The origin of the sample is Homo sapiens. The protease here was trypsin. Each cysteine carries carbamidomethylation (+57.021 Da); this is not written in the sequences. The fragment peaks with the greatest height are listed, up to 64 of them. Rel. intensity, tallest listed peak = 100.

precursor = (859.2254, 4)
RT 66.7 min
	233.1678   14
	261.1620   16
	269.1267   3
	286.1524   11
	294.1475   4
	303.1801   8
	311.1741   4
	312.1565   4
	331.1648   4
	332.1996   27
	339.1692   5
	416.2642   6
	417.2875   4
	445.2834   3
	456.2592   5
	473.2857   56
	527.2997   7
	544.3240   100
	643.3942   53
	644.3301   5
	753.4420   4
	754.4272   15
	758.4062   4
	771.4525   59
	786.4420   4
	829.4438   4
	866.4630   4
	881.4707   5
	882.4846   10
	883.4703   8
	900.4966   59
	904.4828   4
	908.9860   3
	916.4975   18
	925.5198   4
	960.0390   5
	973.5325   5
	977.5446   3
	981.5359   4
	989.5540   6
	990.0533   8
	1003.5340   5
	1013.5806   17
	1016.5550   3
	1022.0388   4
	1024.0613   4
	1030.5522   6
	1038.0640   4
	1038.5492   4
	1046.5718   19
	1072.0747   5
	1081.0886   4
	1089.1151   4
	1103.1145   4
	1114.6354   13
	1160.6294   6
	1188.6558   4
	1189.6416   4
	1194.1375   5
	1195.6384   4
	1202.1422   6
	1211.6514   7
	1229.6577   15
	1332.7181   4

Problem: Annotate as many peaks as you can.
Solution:
| m/z | ion |
|---|---|
| 544.3240 | y5 |
| 900.4966 | y8 |
| 771.4525 | y7 |
| 473.2857 | y4 |
| 643.3942 | y6 |
| 332.1996 | b3 |
| 1046.5718 | b18 2+ |
| 1013.5806 | y9 |
| 261.1620 | b2 |
| 1229.6577 | y11 |
| 754.4272 | y7-NH3 |
| 233.1678 | a2 |
| 1114.6354 | y10 |
| 286.1524 | y2-NH3 |
| 882.4846 | y8-H2O |
| 883.4703 | y8-NH3 |
| 990.0533 | b17 2+ isotope |
| 303.1801 | y2 |
| 527.2997 | y5-NH3 |
| 1211.6514 | y11-H2O |
| 1160.6294 | b20 2+ |
| 416.2642 | y3 |
| 1202.1422 | b21-H2O 2+ |
| 989.5540 | b17 2+ |
| 456.2592 | y4-NH3 |
| 904.4828 | b8 |
| 1038.0640 | b18-NH3 2+ |
| 1103.1145 | b19 2+ |
| 925.5198 | b16 2+ |
| 331.1648 | internal SDK |
| 417.2875 | a4 |
| 445.2834 | b4 |

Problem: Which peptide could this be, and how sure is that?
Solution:
- FIALSDKEGKLLRNYTQNIDTLEQVAGIQR, probability 99%

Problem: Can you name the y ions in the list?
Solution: y2, y3, y4, y5, y6, y7, y8, y9, y10 and y11.